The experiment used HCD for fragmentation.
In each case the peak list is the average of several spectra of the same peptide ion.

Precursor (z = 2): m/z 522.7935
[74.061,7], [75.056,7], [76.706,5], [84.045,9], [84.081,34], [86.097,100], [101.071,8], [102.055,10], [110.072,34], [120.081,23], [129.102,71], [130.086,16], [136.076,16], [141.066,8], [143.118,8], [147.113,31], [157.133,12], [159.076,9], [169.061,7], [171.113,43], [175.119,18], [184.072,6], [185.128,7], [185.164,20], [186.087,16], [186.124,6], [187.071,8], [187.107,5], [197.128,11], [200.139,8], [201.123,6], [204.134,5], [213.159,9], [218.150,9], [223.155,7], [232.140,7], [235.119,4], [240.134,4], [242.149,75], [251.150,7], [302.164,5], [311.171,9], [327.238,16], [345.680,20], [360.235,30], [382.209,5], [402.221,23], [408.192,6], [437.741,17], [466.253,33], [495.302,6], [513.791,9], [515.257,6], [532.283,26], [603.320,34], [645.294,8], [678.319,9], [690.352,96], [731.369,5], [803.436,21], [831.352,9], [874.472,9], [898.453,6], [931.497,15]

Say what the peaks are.
175.12 -> y1 +R, 232.14 -> y2 +G, 360.24 -> y3 +K, 532.28 -> y5 +GD, 603.32 -> y6 +A, 302.16 -> y6²⁺, 690.35 -> y7 +S, 345.68 -> y7²⁺, 803.44 -> y8 +L, 402.22 -> y8²⁺, 874.47 -> y9 +A, 437.74 -> y9²⁺, 931.50 -> y10 +G, 466.25 -> y10²⁺, 171.11 -> b2 +LG, 242.15 -> b3 +A, 515.26 -> y5-NH3, 143.12 -> a2, 513.79 -> prec-H2O²⁺, 141.07 -> SA-H2O internal, 157.13 -> AL-CO internal, 159.08 -> SA internal, 185.13 -> AL internal, 186.12 -> KG internal, 201.12 -> LS internal, 84.08 -> Imm-K-NH3, 86.10 -> Imm-L/I

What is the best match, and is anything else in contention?
LGALSAGDKGR
ID confidence: 99%
Runners-up: none close